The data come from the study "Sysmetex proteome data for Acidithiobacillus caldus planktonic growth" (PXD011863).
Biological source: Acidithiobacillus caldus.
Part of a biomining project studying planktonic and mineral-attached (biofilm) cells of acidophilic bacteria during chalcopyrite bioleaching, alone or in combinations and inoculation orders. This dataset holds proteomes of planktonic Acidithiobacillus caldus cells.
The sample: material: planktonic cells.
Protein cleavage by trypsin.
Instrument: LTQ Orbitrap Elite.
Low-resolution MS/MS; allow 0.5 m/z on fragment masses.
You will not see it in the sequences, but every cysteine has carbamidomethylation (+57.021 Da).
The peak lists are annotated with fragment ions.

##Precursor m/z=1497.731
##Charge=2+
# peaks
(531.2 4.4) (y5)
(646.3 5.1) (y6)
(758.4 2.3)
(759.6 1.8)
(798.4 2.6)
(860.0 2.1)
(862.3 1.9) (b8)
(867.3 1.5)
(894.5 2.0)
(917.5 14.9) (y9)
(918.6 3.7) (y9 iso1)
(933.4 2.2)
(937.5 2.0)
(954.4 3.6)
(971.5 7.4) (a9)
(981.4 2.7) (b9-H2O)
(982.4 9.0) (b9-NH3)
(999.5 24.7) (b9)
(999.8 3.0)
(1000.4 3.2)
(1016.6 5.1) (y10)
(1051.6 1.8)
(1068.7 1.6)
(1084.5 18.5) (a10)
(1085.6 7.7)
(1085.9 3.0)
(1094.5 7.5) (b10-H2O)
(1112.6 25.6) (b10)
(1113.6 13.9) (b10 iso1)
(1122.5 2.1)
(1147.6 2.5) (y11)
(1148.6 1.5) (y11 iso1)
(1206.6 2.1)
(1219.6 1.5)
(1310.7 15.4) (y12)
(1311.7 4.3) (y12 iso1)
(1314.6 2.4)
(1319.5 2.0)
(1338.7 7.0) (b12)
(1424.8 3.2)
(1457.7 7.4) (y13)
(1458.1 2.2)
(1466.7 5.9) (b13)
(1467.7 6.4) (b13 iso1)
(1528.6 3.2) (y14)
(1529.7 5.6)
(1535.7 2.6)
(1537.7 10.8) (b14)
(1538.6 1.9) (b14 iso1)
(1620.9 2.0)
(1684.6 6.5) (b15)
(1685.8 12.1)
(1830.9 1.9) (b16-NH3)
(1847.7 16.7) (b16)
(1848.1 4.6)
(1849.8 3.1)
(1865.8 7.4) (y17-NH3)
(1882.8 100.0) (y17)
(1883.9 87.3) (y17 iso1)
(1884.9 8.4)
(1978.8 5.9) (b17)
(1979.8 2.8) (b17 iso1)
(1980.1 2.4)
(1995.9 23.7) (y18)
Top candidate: AIVNGEYDHLPEQAFYMVGTIDEAIAK (prob. 99%)
Calculated monoisotopic mass: 2993.4481 Da | Intensity explained: 83% | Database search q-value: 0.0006 | Protein match: ATP synthase subunit beta (atpD, A0A1E7YWP9) | Protein positions: 436-462 | Species: Acidithiobacillus caldus | Neutral mass: 2993.447 Da